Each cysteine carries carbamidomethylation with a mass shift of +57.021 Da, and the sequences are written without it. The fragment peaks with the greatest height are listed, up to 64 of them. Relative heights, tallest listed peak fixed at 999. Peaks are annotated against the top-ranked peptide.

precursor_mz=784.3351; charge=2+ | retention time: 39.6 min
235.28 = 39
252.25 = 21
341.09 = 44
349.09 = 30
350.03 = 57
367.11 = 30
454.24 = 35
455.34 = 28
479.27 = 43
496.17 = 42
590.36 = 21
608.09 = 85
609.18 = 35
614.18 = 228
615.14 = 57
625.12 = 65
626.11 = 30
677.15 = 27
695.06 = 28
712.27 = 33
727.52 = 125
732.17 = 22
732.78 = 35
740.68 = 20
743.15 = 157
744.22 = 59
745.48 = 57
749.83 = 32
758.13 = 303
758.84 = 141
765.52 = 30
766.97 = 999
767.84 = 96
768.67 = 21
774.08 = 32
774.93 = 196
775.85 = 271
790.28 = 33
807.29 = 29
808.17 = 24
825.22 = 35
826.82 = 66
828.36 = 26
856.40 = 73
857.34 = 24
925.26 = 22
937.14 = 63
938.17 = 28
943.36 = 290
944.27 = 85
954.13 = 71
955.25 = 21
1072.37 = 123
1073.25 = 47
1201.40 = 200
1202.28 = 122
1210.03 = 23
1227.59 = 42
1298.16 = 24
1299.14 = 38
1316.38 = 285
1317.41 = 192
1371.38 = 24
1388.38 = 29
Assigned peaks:
943.36: y7+
1316.38: y10+
614.18: y4+
1201.40: y9+
774.93: precursor-H2O++
1317.41: y10+ isotope
743.15: y5+
727.52: y11++
1072.37: y8+
1202.28: y9+ isotope
608.09: b5-NH3+
944.27: y7+ isotope
856.40: y6+
954.13: b8+
625.12: b5+
744.22: y5+ isotope
615.14: y4+ isotope
350.03: b3-NH3+
1073.25: y8+ isotope
341.09: y2+
496.17: b4+
609.18: b5-NH3+ isotope
454.24: y3+
825.22: b7+
712.27: b6+
349.09: b3-H2O+
367.11: b3+
626.11: b5+ isotope
807.29: b7-H2O+
695.06: b6-NH3+
857.34: y6+ isotope
925.26: y7-H2O+
955.25: b8+ isotope
Suggested sequence: NHDEESLECLCR(+6)
Confidence: 99%
Formula: C54[13C]6H96N20O25S2; Matched intensity: 53%; Bonds covered: 10 of 11; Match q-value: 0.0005; Neutral mass: 1566.656 Da; Order not fixed by the main ion series: C11-R12

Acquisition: The sample comes from Mus musculus. Experimental condition: strain: TtT/GF; material: cultured cells; silac mix: vehicle (light) and SB431542 TGFβ receptor I inhibitor (heavy); fraction: fraction 2. Enzyme: trypsin. Instrument for these spectra: LTQ Orbitrap. Expect fragment mass errors of up to 0.5 m/z.